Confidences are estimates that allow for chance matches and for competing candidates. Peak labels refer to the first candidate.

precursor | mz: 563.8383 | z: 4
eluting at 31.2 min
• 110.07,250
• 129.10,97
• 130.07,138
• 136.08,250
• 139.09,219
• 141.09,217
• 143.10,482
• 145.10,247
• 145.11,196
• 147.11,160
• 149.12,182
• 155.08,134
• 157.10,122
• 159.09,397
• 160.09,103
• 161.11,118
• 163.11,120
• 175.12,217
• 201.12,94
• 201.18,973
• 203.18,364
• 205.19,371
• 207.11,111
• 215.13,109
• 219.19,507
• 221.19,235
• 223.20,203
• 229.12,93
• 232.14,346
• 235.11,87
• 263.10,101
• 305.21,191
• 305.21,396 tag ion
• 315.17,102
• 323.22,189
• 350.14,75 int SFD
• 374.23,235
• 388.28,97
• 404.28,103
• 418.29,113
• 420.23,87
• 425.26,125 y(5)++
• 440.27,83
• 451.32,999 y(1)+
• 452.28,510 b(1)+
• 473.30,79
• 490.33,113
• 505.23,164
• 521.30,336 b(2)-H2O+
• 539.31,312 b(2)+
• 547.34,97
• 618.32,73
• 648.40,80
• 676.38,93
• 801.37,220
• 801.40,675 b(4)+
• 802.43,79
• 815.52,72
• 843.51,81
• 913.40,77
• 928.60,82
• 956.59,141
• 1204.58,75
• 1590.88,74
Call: [+304.2054]-FSFDLGK[+304.2054]GEVIK[+304.2054]
Probability: 0.90
Modifications: an iTRAQ 8-plex tag on the N-terminus, an iTRAQ 8-plex tag on K7 and an iTRAQ 8-plex tag on K12 | Formula: C84[13C]21H170N23[15N]3O27 | Mass error: -4.6 ppm | Bonds covered: 5 of 11 | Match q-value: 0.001 | Protein: peptidylprolyl isomerase (FKBP4, A0ABI7Z705) | Taxon: Felis catus | Precursor neutral mass: 2251.324 Da | Order not fixed by the main ion series: F3-D4, L5-K7, G8-I11

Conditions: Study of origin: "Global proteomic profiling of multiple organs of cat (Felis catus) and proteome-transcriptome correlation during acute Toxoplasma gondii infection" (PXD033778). The specimen is from Felis catus. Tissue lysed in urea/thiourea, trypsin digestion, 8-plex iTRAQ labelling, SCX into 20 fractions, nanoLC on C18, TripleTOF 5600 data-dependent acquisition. Sample conditions: time: 7 days post-infection. The proteins were cleaved with trypsin. Recorded on TripleTOF 5600.